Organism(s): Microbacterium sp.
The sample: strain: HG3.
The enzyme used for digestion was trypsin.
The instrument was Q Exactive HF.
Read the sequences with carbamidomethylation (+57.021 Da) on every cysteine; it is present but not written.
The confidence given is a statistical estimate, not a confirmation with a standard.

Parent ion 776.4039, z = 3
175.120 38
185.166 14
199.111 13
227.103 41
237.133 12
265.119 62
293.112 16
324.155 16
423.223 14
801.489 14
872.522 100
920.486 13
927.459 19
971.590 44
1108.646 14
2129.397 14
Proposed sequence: EYPPEVYGGAGVHVAELVTALR, 90%
PTMs: none; Molecular formula: C106H163N27O32; Precursor error: -2.5 ppm; Bonds covered: 6 of 21; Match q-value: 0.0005; Measured neutral mass: 2326.190 Da
Peak identities:
m/z 175.120: y1
m/z 227.103: int(PE)
m/z 237.133: int(VH)
m/z 265.119: a2
m/z 293.112: b2
m/z 324.155: int(PPE)
m/z 423.223: int(PPEV)
m/z 801.489: y7
m/z 872.522: y8
m/z 971.590: y9
m/z 1108.646: y10